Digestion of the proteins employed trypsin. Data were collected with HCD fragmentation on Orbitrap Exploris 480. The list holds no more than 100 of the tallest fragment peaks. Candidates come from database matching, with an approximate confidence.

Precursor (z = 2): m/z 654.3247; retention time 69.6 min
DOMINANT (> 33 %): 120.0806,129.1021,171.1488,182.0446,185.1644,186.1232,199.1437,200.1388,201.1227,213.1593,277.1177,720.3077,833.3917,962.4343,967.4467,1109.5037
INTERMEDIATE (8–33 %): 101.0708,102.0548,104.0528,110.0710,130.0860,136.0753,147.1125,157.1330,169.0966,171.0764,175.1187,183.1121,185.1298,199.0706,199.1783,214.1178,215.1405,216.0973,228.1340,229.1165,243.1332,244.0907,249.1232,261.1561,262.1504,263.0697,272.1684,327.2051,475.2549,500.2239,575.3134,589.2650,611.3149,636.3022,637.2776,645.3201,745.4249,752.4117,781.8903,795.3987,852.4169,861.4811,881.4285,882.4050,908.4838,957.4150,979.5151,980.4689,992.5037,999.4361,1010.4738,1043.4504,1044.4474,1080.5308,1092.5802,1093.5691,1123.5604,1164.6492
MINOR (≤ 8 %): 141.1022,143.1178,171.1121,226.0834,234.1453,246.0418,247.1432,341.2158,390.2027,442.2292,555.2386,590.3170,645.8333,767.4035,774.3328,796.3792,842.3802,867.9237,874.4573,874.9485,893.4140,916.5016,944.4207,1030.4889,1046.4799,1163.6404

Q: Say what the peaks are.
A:
175.12  y1 +R
589.27  y5
720.31  y6 +M
833.39  y7 +I
962.43  y8 +E
1109.50  y9 +F
199.14  b2 +VV
475.25  b4 +FE
944.42  y8-H2O
171.15  a2
645.32  parent-H2O²⁺
390.20  FEI internal
102.05  E immonium
104.05  M immonium
120.08  F immonium

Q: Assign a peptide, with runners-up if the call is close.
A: VVFEIMNEGNR (prob. 99%)

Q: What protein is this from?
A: Glycine zipper family protein (EAJ06_02945, A0A4Q5HI80, Bacteroides intestinalis), residues 143 to 153; number of other genes with the same peptide: 3.

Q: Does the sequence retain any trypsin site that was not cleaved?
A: It has none.

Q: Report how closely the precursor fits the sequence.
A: m/z calculated: 654.3243. Resulting error: +0.7 ppm.

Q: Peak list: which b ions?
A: b2 and b4.